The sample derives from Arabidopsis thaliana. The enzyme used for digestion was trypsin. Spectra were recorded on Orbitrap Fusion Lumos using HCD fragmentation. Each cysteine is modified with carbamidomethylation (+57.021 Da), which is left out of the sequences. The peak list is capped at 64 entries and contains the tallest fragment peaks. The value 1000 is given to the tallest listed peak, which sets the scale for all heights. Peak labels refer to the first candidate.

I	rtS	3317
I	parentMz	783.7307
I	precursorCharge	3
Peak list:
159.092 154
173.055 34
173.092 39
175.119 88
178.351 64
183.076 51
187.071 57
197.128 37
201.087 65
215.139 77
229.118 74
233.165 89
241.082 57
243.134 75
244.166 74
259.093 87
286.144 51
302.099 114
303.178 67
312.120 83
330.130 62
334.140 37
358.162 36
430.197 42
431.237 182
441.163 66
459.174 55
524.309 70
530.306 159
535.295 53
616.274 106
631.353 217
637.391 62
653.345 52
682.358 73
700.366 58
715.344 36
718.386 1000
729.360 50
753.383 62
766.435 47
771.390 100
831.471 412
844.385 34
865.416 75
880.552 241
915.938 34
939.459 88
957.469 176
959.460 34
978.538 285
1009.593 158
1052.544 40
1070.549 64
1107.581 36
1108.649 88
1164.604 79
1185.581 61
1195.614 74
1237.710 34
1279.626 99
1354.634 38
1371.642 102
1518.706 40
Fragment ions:
- 718.386: y6
- 831.471: y7
- 978.538: y8
- 631.353: y5
- 431.237: y3
- 957.469: b8
- 530.306: y4
- 159.092: imm. W
- 302.099: int. DDA
- 1371.642: b12
- 771.390: b7
- 1279.626: y11
- 175.119: y1
- 939.459: b8-H2O
- 1164.604: y10
- 215.139: a2
- 243.134: b2
- 229.118: int. LD
- 303.178: y2
- 1070.549: b9
- 753.383: b7-H2O
- 1185.581: b10
- 187.071: int. DA
- 430.197: int. KDDA
- 1518.706: b13
- 1052.544: b9-H2O
- 334.140: int. GEF
- 1107.581: y9
- 173.055: int. DG
Peptide call: ELVKDDAWLDGEFISTVQQR (almost certain, 99%)
Mods: none
Formula: C104H161N27O35
Precursor error: +2.3 ppm
Share of listed intensity explained: 63%
Order taken from the database: E1-L2, V3-A7
Likely interfering peptide: EAEEVEPILEALPK/2 at m/z 783.92, with b2 201.087, y2 244.166, b3 330.130, b4 459.174, y8 880.552, y9 1009.593, y11 1237.710